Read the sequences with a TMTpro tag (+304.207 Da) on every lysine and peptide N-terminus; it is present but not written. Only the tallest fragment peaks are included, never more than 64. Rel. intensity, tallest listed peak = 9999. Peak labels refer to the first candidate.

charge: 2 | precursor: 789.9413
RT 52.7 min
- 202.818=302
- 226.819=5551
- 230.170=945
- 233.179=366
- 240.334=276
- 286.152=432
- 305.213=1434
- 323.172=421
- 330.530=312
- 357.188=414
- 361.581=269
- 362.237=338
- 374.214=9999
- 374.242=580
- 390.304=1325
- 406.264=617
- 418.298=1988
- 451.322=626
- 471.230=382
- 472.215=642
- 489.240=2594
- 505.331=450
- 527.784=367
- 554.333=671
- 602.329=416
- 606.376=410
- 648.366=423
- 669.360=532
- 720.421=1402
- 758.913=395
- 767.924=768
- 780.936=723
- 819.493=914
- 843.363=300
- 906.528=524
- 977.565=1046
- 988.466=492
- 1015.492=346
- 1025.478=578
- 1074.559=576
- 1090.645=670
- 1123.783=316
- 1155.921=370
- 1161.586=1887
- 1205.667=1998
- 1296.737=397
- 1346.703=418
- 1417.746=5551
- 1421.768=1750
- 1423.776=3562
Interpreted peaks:
m/z 374.214: y3
m/z 489.240: y4
m/z 602.329: y5
m/z 1074.559: y10
m/z 1161.586: y11
m/z 418.298: b1
m/z 505.331: b2
m/z 606.376: b3
m/z 720.421: b4
m/z 819.493: b5
m/z 906.528: b6
m/z 977.565: b7
m/z 1090.645: b8
m/z 1205.667: b9
m/z 286.152: y2-NH3
m/z 357.188: y3-NH3
m/z 471.230: y4-H2O
m/z 472.215: y4-NH3
m/z 390.304: a1
m/z 780.936: p-H2O²⁺
m/z 305.213: intact tag
Possible peptides:
- ISTNVSAIN[Deamidated]AQR (prob. 99%)
Mods: deamidation on N9 | Elemental formula: C60[13C]7H116N18[15N]2O23 | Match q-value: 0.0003 | Observed mass: 1577.868 Da | Order not shown by the fragments: A10-R12

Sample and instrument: Protease: trypsin. Data were collected on Orbitrap Fusion Lumos.